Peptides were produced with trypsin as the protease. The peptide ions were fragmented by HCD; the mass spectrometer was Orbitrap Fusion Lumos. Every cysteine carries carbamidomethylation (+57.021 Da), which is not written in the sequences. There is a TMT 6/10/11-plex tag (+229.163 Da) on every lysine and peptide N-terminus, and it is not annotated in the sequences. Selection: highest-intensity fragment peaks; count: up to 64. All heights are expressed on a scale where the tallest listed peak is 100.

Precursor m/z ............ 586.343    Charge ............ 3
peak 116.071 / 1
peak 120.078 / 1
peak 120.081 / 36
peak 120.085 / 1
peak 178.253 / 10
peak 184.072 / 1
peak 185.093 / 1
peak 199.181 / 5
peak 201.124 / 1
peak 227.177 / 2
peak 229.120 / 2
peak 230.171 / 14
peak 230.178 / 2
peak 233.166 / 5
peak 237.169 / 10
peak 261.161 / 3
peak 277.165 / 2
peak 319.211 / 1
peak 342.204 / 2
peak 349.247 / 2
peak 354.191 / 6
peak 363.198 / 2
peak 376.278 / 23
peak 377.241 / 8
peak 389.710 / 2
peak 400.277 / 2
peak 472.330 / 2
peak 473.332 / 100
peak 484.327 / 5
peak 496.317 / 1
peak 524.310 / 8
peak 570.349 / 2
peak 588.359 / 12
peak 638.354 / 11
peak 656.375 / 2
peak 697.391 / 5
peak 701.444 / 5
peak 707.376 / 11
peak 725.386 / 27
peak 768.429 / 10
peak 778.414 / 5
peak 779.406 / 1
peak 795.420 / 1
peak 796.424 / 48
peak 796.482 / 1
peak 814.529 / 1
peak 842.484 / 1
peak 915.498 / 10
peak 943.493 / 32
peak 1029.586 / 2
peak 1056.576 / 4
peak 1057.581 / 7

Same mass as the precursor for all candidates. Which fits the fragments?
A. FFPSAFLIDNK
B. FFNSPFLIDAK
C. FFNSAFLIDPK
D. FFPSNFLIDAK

C fits best. Matched b and y ions by option: 3 for A, 5 for B, 13 for C and 3 for D.

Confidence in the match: 99%
Assigned peaks: 376.278 (y1), 473.332 (y2), 237.169 (y2^2+), 588.359 (y3), 701.444 (y4), 814.529 (y5), 377.241 (b1), 524.310 (b2), 638.354 (b3), 725.386 (b4), 796.424 (b5), 943.493 (b6), 1056.576 (b7), 570.349 (y3-H2O), 707.376 (b4-H2O), 778.414 (b5-H2O), 349.247 (a1), 496.317 (a2), 697.391 (a4), 768.429 (a5), 915.498 (a6), 199.181 (LI-CO internal), 201.124 (ID-CO internal), 227.177 (LI internal), 229.120 (ID internal), 233.166 (FL-CO internal), 261.161 (FL internal), 342.204 (LID internal), 120.081 (immonium F), 230.171 (cleaved tag)